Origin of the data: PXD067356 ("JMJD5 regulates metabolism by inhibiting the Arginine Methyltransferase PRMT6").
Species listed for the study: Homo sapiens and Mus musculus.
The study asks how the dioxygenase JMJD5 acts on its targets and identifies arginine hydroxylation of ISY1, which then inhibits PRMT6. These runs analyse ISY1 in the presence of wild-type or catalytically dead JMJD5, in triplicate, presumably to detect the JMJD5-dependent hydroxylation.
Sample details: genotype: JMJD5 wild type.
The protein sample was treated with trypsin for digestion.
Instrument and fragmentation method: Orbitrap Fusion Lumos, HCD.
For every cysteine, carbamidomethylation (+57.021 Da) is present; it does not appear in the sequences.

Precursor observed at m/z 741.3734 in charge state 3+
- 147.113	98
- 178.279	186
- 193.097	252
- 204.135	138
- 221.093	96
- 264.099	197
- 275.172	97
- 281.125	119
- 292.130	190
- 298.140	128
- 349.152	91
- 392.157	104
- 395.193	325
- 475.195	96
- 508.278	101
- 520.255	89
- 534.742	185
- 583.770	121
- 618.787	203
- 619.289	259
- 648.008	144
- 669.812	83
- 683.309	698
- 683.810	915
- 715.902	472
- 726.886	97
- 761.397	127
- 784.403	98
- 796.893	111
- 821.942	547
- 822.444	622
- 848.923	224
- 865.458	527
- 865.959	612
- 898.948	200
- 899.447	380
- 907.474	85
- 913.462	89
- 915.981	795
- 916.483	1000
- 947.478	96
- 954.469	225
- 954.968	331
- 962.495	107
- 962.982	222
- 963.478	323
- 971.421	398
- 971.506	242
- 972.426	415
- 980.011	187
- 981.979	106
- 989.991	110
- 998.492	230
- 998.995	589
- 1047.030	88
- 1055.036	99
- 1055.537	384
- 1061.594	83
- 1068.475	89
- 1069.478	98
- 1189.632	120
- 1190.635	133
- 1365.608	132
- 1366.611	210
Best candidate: [Carbamyl]-GYQTSPDLRLTWLQNMAGK
Certainty: moderate
Not ruled out: none
Peak identities:
147.113  y1
204.135  y2
275.172  y3
520.255  y5
761.397  y7
947.478  y8
715.902  y12++
821.942  y14++
865.458  y15++
915.981  y16++
980.011  y17++
264.099  b2
392.157  b3
907.474  y16-NH3++
971.506  y17-NH3++
475.195  b4-H2O
822.444  y14++ isotope
865.959  y15++ isotope
916.483  y16++ isotope